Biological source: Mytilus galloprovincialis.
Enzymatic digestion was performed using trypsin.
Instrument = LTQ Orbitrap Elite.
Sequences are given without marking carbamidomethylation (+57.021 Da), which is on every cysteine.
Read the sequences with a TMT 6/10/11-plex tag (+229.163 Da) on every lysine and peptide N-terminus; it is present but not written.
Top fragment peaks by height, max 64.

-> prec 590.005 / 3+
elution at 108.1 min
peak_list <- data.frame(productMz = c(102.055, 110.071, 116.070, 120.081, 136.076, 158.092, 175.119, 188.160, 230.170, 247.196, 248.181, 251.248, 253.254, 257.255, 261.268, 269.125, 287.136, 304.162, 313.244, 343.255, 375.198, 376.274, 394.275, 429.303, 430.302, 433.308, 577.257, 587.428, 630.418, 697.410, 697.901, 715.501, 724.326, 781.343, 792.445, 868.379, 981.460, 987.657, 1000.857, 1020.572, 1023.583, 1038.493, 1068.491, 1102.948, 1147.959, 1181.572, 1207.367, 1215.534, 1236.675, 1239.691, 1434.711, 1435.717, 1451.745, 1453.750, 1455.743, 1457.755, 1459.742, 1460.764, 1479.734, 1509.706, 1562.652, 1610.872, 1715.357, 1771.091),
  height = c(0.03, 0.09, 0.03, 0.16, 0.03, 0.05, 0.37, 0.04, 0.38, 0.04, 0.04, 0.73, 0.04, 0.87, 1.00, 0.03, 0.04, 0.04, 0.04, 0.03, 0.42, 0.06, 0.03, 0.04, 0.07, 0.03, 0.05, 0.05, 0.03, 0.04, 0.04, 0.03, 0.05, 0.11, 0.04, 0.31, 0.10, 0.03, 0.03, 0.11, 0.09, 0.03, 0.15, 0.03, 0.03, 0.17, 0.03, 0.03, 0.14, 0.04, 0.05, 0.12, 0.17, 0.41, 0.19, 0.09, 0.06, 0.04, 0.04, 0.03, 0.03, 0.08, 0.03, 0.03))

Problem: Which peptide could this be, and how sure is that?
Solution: KISLSGFSDAER
Reliability: firm, 99%

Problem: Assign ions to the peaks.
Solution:
imm(E) 102.06
imm(F) 120.08
y1-17 158.09
y1 175.12
tag ion 230.17
y2-17 287.14
y2 304.16
y3 375.20
b3(2+) 394.28
y5 577.26
b1 587.43
b9(2+) 697.41
y6 724.33
y7 781.34
y8 868.38
y9 981.46
b5 987.66
y10 1068.49
y11 1181.57

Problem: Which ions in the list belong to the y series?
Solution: y1, y2, y3, y5, y6, y7, y8, y9, y10 and y11.

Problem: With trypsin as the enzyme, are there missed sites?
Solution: 1 left uncut: after K1.

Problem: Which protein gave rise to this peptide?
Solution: SAP domain-containing ribonucleoprotein (MGAL_10B071149, A0A8B6HJ30), residues 102 to 113.